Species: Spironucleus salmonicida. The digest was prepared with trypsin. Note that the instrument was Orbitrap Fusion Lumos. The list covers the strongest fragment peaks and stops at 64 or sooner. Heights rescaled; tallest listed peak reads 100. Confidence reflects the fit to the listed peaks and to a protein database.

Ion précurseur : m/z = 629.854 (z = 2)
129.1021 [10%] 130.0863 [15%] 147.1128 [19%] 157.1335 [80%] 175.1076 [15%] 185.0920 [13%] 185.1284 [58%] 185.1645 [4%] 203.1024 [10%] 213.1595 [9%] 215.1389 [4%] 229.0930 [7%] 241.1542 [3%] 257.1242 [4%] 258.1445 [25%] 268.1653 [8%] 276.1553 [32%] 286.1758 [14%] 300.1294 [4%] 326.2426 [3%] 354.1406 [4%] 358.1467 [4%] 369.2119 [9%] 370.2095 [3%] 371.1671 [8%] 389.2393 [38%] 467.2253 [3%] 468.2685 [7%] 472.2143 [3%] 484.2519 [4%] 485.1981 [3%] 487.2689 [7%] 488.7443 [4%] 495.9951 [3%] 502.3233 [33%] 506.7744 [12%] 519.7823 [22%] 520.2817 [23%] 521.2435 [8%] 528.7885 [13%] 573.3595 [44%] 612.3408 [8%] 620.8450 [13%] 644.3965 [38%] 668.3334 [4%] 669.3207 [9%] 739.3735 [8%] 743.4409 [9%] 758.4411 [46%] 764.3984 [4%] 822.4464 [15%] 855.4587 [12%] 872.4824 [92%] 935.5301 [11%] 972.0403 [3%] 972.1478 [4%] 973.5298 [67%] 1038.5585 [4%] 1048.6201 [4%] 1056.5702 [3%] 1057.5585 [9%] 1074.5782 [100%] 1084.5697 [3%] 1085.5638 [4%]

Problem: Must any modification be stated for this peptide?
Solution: Negative.

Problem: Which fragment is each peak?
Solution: [(129.1021, "y1-18"), (130.0863, "y1-17"), (147.1128, "y1"), (157.1335, "a2"), (175.1076, "internal-TT-28"), (185.0920, "internal-TT-18"), (185.1284, "b2"), (203.1024, "internal-TT"), (215.1389, "internal-LT"), (229.0930, "internal-NN"), (257.1242, "internal-NAA"), (258.1445, "y2-18"), (268.1653, "b3-18"), (276.1553, "y2"), (286.1758, "b3"), (300.1294, "internal-NNA"), (369.2119, "b4-18"), (370.2095, "internal-NAAL"), (371.1671, "internal-NNAA"), (389.2393, "y3"), (487.2689, "y9^2"), (502.3233, "y4"), (528.7885, "y10-18^2"), (573.3595, "y5"), (620.8450, "prec-18^2"), (644.3965, "y6"), (668.3334, "b7-18"), (669.3207, "b7-17"), (739.3735, "b8-18"), (758.4411, "y7"), (855.4587, "y8-17"), (872.4824, "y8"), (973.5298, "y9"), (1056.5702, "y10-18"), (1057.5585, "y10-17"), (1074.5782, "y10")]

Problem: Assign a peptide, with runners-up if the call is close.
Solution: ALTTNNAALLEK
Confidence: 99%

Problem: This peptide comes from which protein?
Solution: Aminoacyl-histidine dipeptidase (SS50377_13611, V6LQ45), residues 2 to 13.

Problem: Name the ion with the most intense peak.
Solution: The peak at m/z 1074.5782 is assigned to y10, which represents the last 10 residues (TTNNAALLEK), charge 1+.

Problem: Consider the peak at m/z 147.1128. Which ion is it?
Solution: The peak at m/z 147.1128 is y1: the last residue (K), charge 1+.

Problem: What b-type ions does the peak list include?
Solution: b2 and b3.